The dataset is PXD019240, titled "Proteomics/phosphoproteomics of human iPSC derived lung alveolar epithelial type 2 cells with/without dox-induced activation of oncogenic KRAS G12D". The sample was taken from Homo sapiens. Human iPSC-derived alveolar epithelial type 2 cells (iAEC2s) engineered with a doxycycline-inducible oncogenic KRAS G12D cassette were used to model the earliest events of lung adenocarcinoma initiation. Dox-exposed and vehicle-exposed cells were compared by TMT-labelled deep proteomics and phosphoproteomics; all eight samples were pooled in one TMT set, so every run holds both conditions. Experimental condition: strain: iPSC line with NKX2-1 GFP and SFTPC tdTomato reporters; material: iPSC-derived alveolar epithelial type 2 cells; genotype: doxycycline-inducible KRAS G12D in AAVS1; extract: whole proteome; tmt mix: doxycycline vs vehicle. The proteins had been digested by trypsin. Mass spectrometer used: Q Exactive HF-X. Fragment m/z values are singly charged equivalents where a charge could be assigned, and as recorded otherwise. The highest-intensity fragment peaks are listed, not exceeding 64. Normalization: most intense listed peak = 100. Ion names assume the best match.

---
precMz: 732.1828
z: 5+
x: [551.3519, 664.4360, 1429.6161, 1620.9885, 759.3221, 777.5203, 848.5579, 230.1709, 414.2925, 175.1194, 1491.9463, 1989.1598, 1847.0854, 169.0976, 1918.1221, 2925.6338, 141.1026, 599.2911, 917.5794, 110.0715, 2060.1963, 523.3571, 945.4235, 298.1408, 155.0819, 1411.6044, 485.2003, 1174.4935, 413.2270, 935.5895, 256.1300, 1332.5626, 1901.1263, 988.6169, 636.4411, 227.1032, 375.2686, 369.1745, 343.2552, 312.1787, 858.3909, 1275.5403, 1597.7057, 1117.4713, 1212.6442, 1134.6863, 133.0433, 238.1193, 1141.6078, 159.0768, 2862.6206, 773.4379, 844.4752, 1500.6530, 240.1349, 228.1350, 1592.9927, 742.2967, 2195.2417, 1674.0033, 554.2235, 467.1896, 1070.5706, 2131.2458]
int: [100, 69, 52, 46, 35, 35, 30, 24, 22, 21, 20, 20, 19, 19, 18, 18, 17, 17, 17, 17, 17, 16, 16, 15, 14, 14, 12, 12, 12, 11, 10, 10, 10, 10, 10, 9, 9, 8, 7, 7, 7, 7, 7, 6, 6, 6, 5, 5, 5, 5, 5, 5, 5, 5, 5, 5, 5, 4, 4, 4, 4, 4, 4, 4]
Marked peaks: Imm-H at 110.0715; Imm-C(cam) at 133.0433; internal-AP-CO at 141.1026; internal-PG at 155.0819; internal-AS at 159.0768; internal-AP at 169.0976; y1 at 175.1194; internal-EP at 227.1032; cleaved tag at 230.1709; internal-PGT-H2O at 238.1193; internal-AAP at 240.1349; internal-PGT at 256.1300; internal-PEA at 298.1408; y2 at 312.1787; b1 at 343.2552; y3 at 413.2270; b2 at 414.2925; internal-PGTGGD at 485.2003; a3 at 523.3571; b3 at 551.3519; y5 at 599.2911; a4 at 636.4411; b4 at 664.4360; y6-NH3 at 742.2967; y6 at 759.3221; b5 at 777.5203; b6 at 848.5579; y7 at 858.3909; b7-H2O at 917.5794; b7 at 935.5895; y8 at 945.4235; b8-H2O at 988.6169; y10 at 1117.4713; b9 at 1134.6863; y11 at 1174.4935; y12 at 1275.5403; y13 at 1332.5626; y14-H2O at 1411.6044; y14 at 1429.6161; b10 at 1491.9463; y15 at 1500.6530; a11 at 1592.9927; y16 at 1597.7057; b11 at 1620.9885; b13 at 1847.0854; b14 at 1918.1221; b15 at 1989.1598; b16 at 2060.1963
ID: [+229.1629]-LAHLLASAQK[+229.1629]EPEAAAPAPGTGGDSVC[+57.0215]GETHR
Confidence: almost certain, 99%
PTMs: a TMT 6/10/11-plex tag on the N-terminus, a TMT 6/10/11-plex tag on K10 and carbamidomethylation on C27 | Chemical formula: C150[13C]8H256N44[15N]2O51S | Mass error: -0.2 ppm | Source protein: Golgin subfamily A member 2 (GOLGA2, Q08379) | Position in protein: 768-799 | Species: Homo sapiens | Precursor neutral mass: 3655.878 Da | Residues whose order the peaks leave open: A8-Q9, P12-E13, G23-D24, G28-E29